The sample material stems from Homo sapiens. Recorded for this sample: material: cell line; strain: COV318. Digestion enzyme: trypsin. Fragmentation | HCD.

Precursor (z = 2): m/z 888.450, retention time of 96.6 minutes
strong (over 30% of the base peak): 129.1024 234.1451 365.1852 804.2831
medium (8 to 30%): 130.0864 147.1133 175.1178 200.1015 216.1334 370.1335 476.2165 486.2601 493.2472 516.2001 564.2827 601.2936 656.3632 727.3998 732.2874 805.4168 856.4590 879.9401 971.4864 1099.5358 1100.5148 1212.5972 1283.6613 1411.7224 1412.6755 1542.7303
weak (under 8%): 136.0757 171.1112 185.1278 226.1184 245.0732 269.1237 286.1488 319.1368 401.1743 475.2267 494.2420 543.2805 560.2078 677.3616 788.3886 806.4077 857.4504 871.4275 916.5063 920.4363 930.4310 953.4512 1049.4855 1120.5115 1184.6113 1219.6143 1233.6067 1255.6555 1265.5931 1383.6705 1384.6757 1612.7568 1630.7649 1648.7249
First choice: ERGTVLAEDQLAQMSK
Confidence: confident, 98%
Formula: C73H126N22O27S | Calculated monoisotopic mass: 1774.8883 Da | Explained intensity: 64% | Cleavages seen: 12 of 15 | Protein match: Vacuolar-sorting protein SNF8 (SNF8, Q96H20) | Protein positions: 23-38 | Observed mass: 1774.885 Da | Stretches of unproven order: E1-R2, G3-V5
Fragment assignments: 234.1451: y(2), 129.1024: y(1)-18, 365.1852: y(3), 971.4864: b(9), 1283.6613: b(12), 147.1133: y(1), 1099.5358: b(10), 564.2827: y(5), 493.2472: y(4), 856.4590: b(8), 130.0864: y(1)-17, 1411.7224: b(13), 1212.5972: b(11), 656.3632: b(6), 727.3998: b(7), 805.4168: y(7), 476.2165: y(4)-17, 879.9401: prec-17(2+), 216.1334: y(2)-18, 1542.7303: b(14), 200.1015: internal AQ, 475.2267: y(4)-18, 543.2805: b(5), 920.4363: y(8), 1120.5115: y(10), 1255.6555: a(12), 953.4512: b(9)-18, 286.1488: b(2), 1233.6067: y(11), 1049.4855: y(9), 788.3886: y(7)-17, 269.1237: b(2)-17, 185.1278: internal LA, 677.3616: y(6), 1612.7568: b(15)-17, 806.4077: b(15)-18(2+), 245.0732: internal ED